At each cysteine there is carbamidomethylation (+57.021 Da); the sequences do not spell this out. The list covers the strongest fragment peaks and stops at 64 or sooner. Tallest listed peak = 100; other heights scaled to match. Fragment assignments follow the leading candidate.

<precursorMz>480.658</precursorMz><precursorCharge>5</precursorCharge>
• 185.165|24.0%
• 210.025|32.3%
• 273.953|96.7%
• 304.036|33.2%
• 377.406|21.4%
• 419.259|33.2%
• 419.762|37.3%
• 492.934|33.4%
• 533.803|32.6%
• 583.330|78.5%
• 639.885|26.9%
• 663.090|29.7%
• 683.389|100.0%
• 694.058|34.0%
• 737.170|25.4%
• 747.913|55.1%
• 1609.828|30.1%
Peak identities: y6^2+ 419.259, y8^2+ 533.803, y9^2+ 583.330, y10^2+ 639.885, y11^2+ 683.389, y12^2+ 747.913, a2 185.165
Candidates:
* VLFCSGQIESIVNDHRQKLR: 90%
Modifications: only the fixed ones
Calculated monoisotopic mass: 2398.2539 Da
Cleavages seen: 6 of 19
Precursor neutral mass: 2398.254 Da

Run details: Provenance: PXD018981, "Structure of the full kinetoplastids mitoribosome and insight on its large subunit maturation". The study covers Leishmania tarentolae and Trypanosoma cruzi cruzi. Protease: trypsin. The instrument in this experiment was Q Exactive.